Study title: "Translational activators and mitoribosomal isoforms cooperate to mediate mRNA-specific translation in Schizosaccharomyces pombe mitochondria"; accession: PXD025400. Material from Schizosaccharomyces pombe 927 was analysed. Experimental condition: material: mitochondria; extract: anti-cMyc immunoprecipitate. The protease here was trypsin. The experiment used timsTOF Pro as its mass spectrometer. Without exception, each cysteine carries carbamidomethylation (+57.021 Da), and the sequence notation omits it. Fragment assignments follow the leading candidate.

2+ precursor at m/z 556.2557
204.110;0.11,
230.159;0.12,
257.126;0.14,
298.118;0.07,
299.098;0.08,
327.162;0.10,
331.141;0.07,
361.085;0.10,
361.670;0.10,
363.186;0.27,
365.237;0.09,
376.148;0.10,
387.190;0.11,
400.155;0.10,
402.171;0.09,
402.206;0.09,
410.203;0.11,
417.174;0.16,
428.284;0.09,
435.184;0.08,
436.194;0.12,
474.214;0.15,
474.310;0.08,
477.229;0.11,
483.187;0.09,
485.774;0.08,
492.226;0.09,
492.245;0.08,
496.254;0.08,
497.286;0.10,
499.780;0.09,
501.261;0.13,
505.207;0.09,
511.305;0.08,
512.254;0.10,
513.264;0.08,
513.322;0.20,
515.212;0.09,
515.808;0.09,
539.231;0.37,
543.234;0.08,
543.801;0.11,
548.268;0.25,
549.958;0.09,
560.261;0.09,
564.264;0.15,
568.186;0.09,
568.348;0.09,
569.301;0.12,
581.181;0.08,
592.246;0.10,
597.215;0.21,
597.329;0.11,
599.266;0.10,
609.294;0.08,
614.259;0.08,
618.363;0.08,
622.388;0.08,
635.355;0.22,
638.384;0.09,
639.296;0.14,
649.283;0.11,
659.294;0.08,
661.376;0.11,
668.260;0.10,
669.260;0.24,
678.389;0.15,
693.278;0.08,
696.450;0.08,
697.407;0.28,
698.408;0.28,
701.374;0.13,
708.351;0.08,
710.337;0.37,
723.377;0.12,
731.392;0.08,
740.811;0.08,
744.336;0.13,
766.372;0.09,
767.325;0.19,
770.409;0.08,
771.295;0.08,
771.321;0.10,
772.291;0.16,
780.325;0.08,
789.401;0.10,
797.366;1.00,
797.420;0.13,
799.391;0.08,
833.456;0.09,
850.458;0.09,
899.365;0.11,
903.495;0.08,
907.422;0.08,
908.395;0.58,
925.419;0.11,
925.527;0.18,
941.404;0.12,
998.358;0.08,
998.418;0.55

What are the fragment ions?
y7 at 797.366 | y8-NH3 at 908.395 | y6 at 710.337 | y3 at 363.186 | y4-H2O at 474.214 | y5 at 639.296 | y8 at 925.419 | y4 at 492.226 | b3 at 402.171 | y8-H2O at 907.422 | internal-SAFE at 435.184 | b2-NH3 at 298.118

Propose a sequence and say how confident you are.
{"WQSAFESEK": 0.99}

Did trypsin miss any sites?
Missed sites: 0.